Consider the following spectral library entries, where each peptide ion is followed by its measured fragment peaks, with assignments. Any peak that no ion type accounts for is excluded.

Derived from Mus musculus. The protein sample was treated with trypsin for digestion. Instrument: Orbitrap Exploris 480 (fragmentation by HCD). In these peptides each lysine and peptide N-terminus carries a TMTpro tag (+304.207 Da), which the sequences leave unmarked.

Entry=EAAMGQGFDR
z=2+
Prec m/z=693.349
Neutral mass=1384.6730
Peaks
#1 120.081/17 = Imm-F
#2 157.109/5 = y1-H2O
#3 158.093/10 = y1-NH3
#4 175.120/100 = y1
#5 243.110/4 = int(GQG)
#6 273.121/15 = y2-NH3
#7 305.216/5 = tag ion
#8 317.129/5 = int(MGQ)
#9 406.265/6 = a1
#10 420.190/5 = y3-NH3
#11 434.259/24 = b1
#12 448.187/3 = int(QGFD)
#13 477.211/9 = y4-NH3
#14 494.238/9 = y4
#15 505.296/16 = b2
#16 548.340/4 = a3
#17 576.335/34 = b3
#18 622.297/4 = y5
#19 662.291/8 = y6-NH3
#20 679.320/15 = y6
#21 707.376/17 = b4
#22 764.398/10 = b5
#23 793.334/4 = y7-NH3
#24 810.360/10 = y7
#25 864.463/4 = a6
#26 881.399/13 = y8
#27 892.456/9 = b6
#28 949.477/11 = b7
#29 952.436/46 = y9
$$$$
ID confidence: very strong

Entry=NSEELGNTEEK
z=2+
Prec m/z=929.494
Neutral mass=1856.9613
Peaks
#1 305.216/39 = tag ion
#2 391.265/8 = a1
#3 419.260/47 = b1
#4 451.323/62 = y1
#5 478.297/9 = a2
#6 506.292/22 = b2
#7 562.355/6 = y2-H2O
#8 580.366/46 = y2
#9 607.340/15 = a3
#10 635.336/53 = b3
#11 709.409/27 = y3
#12 736.383/16 = a4
#13 764.379/100 = b4
#14 792.448/6 = y4-H2O
#15 810.457/34 = y4
#16 849.469/14 = a5
#17 877.464/62 = b5
#18 907.480/5 = y5-NH3
#19 920.488/23 = precursor-H2O(2+)
#20 920.983/33 = precursor-NH3(2+)
#21 924.501/22 = y5
#22 934.486/29 = b6
#23 963.513/6 = y6-H2O
#24 981.523/66 = y6
#25 1020.536/8 = a7
#26 1048.529/39 = b7
#27 1094.609/37 = y7
#28 1131.568/8 = b8-H2O
#29 1149.577/12 = b8
#30 1205.641/7 = y8-H2O
#31 1223.650/19 = y8
#32 1250.632/5 = a9
#33 1260.614/6 = b9-H2O
#34 1278.620/27 = b9
#35 1379.673/5 = a10
#36 1407.664/27 = b10
#37 1439.725/14 = y10
$$$$
ID confidence: very strong

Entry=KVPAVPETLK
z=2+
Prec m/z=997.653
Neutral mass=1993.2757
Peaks
#1 305.216/54 = tag ion
#2 451.323/100 = y1
#3 564.407/36 = y2
#4 665.457/15 = y3
#5 737.521/81 = b1
#6 808.594/19 = a2
#7 836.591/79 = b2
#8 891.553/80 = y5
#9 1004.680/36 = b4
#10 1075.755/21 = a5
#11 1103.752/66 = b5
#12 1158.714/42 = y8
$$$$
ID confidence: very strong

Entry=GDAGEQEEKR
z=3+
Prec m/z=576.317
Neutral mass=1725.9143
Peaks
#1 175.120/100 = y1
#2 304.216/18 = y2(2+)
#3 305.216/18 = tag ion
#4 477.266/64 = b2
#5 497.289/20 = y5(2+)
#6 548.304/21 = b3
#7 605.326/26 = b4
#8 625.840/74 = y8(2+)
#9 734.368/50 = b5
#10 991.477/16 = b7
#11 992.479/17 = b7 13C
#12 1120.519/22 = b8
$$$$
ID confidence: very strong

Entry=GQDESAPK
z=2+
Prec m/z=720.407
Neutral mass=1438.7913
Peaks
#1 305.216/13 = tag ion
#2 362.238/6 = b1
#3 451.322/10 = y1
#4 462.301/2 = a2
#5 490.297/7 = b2
#6 548.376/100 = y2
#7 605.325/32 = b3
#8 619.413/12 = y3
#9 688.435/2 = y4-H2O
#10 706.372/5 = a4
#11 706.445/12 = y4
#12 711.402/4 = precursor-H2O(2+)
#13 734.368/21 = b4
#14 793.408/5 = a5
#15 803.390/4 = b5-H2O
#16 817.479/3 = y5-H2O
#17 821.400/29 = b5
#18 835.489/11 = y5
#19 864.444/15 = a6
#20 874.428/8 = b6-H2O
#21 892.438/47 = b6
#22 950.515/4 = y6
#23 989.490/2 = b7
#24 1078.574/2 = y7
$$$$
ID confidence: very strong